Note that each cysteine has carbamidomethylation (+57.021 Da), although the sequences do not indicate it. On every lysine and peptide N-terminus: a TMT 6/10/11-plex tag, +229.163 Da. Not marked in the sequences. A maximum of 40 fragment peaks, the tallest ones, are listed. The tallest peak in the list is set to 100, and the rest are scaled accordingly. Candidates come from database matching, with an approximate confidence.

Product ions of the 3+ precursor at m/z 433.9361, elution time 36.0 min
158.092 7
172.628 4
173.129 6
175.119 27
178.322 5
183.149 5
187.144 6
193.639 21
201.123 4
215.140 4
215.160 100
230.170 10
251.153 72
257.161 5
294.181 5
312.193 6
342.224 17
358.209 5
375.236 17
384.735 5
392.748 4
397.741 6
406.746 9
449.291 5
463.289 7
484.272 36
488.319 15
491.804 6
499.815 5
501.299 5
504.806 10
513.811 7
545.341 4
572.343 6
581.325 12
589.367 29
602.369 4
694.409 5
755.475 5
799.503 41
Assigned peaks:
175.119	y1 +R
375.236	y3 +TV
488.319	y4 +I
589.367	y5 +T
799.503	y7 +PL
193.639	b1++ +R
501.299	b2 +D
251.153	b2++
406.746	b5++ +PLT
463.289	b6++ +I
513.811	b7++ +T
158.092	y1-NH3
257.161	y2-NH3
358.209	y3-NH3
572.343	y5-NH3
484.272	b2-NH3
581.325	b3-NH3
694.409	b4-NH3
397.741	b5-H2O++
504.806	b7-H2O++
173.129	internal TV-CO
187.144	internal LT-CO
201.123	internal TV
215.140	internal LT
294.181	internal PLT-H2O
312.193	internal PLT
230.170	cleaved tag
Best match: RDPLTITVR (99%)
Molecular formula: C54[13C]4H103N16[15N]O16
Theoretical neutral mass: 1298.7873 Da
Backbone bonds with an ion: 7 of 8
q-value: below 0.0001
Residues the ladder does not order: P3-L4

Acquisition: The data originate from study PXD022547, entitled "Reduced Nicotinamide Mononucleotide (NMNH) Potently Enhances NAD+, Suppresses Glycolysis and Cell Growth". Sample organism: Homo sapiens. Sample details: material: cultured cells. Proteins were proteolysed with trypsin. Acquisition details: instrument Orbitrap Fusion Lumos, fragmentation HCD.